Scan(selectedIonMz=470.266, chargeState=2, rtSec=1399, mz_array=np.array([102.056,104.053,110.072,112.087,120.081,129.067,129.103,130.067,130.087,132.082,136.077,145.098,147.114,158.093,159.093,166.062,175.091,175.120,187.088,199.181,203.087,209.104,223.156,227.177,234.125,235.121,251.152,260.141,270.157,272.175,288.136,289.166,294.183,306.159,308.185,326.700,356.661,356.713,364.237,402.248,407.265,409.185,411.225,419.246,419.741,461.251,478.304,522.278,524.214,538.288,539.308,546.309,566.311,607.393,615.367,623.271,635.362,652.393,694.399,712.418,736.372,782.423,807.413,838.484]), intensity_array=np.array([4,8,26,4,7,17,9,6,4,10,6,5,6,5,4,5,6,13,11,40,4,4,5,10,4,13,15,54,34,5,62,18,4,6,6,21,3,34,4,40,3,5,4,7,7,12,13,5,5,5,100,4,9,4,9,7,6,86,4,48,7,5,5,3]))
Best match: TWIHLGGR
Confidence in the match: almost certain, 99%
Other possibilities: none close
Modifications: none; Intensity explained: 58%; Bond coverage: 6 of 7; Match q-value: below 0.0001; Neutral mass: 938.517 Da; Residues whose order the peaks leave open: none
Peak assignments:
110.072	immonium H
112.087	immonium R-NH3
158.093	y1-NH3
159.093	immonium W
175.120	y1
223.156	int IH-CO
251.152	int IH
260.141	a2
270.157	y5++
288.136	b2
289.166	y3
326.700	y6++
364.237	int IHL
402.248	y4
411.225	y7-NH3++
419.741	y7++
522.278	y5-NH3
538.288	b4
539.308	y5
635.362	y6-NH3
652.393	y6
838.484	y7

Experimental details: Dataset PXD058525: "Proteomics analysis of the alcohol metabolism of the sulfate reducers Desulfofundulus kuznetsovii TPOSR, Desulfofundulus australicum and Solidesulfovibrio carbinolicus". Recorded for this sample: material: cells; genotype: wild type; treatment: electron donor: methanol; dose: 20 mM; medium: sulfate basal medium with cobalt and vitamin B12; time: mid-exponential phase. Proteolysis: trypsin. Measured on Orbitrap Exploris 480 (HCD).